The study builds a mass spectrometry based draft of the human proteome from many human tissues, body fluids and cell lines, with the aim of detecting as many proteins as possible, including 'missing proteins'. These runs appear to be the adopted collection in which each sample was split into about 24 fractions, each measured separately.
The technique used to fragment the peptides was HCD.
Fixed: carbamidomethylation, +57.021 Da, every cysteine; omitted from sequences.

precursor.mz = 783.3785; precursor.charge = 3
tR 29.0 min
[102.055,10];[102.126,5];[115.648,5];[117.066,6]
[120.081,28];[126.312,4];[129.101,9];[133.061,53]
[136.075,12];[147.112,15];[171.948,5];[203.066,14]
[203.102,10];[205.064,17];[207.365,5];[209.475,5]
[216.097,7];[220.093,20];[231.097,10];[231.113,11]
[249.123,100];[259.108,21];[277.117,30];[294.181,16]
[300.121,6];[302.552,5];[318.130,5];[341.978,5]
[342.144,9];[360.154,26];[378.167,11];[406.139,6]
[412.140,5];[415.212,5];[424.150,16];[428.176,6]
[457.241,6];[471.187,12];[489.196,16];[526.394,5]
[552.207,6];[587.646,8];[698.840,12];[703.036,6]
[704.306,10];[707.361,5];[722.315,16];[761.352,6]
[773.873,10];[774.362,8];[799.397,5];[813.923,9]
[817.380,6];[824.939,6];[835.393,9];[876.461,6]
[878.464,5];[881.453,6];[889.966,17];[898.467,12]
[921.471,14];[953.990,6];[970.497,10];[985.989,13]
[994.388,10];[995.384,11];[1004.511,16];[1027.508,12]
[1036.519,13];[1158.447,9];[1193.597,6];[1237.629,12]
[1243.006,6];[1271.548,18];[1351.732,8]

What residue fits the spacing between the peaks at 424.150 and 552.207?
Gap: 128.057 | Match: glutamine (Q) | Residue mass: 128.059

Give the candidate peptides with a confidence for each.
EFTESQLQEGKHVIGLQM[Oxidation]GSN
Estimated probability: 0.99

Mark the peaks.
133.061 [y1 +N]; 220.093 [y2 +S]; 424.150 [y4 +M[Oxidation]G]; 552.207 [y5 +Q]; 722.315 [y7 +GL]; 921.471 [y17++]; 985.989 [y18++ +E]; 277.117 [b2 +EF]; 378.167 [b3 +T]; 835.393 [b7]; 813.923 [b14++]; 1036.519 [b18++]; 203.066 [y2-NH3]; 406.139 [y4-H2O]; 704.306 [y7-H2O]; 259.108 [b2-H2O]; 360.154 [b3-H2O]; 489.196 [b4-H2O]; 817.380 [b7-H2O]; 698.840 [b12-H2O++]; 889.966 [b16-H2O++]; 953.990 [b17-H2O++]; 1027.508 [b18-H2O++]; 102.055 [a1]; 249.123 [a2]; 203.102 [internal-TE-CO]; 205.064 [internal-M[Oxidation]G]; 216.097 [internal-SQ]; 231.097 [internal-TE]; 300.121 [internal-TES-H2O]; 318.130 [internal-TES]; 457.241 [internal-SQLQ]; 120.081 [imm F]